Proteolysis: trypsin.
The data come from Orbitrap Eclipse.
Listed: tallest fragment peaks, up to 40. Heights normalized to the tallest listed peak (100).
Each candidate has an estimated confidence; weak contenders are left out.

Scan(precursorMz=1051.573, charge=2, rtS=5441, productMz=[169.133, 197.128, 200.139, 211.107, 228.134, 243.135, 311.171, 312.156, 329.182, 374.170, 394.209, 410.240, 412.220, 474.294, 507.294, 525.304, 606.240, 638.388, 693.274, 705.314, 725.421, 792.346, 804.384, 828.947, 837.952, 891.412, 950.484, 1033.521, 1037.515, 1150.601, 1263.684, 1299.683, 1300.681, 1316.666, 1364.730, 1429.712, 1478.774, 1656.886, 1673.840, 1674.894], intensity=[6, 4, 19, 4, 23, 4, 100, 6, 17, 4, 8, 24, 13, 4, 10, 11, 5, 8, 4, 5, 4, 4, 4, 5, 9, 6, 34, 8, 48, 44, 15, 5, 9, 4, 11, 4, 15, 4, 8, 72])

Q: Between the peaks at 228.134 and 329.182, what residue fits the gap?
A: Subtraction gives 101.048, which matches the residue mass of threonine (T) (101.048).

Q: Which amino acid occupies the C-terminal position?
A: K = lysine.

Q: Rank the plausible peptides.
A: NLTVPVNTIISPSYEEVVK (very high, 99%)

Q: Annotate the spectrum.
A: 169.133 [int(VP-CO)] | 197.128 [int(VP)] | 200.139 [a_2] | 211.107 [b_2-NH3] | 228.134 [b_2] | 311.171 [b_3-H2O] | 312.156 [b_3-NH3] | 329.182 [b_3] | 410.240 [b_4-H2O] | 412.220 [int(PVNT)] | 474.294 [y_4] | 507.294 [b_5-H2O] | 525.304 [b_5] | 606.240 [int(PSYEE)] | 638.388 [int(PVNTII)] | 705.314 [int(PSYEEV)] | 828.947 [y_15-H2O 2+] | 837.952 [y_15 2+] | 950.484 [y_8] | 1037.515 [y_9] | 1150.601 [y_10] | 1263.684 [y_11] | 1364.730 [y_12] | 1478.774 [y_13] | 1656.886 [y_15-H2O] | 1674.894 [y_15]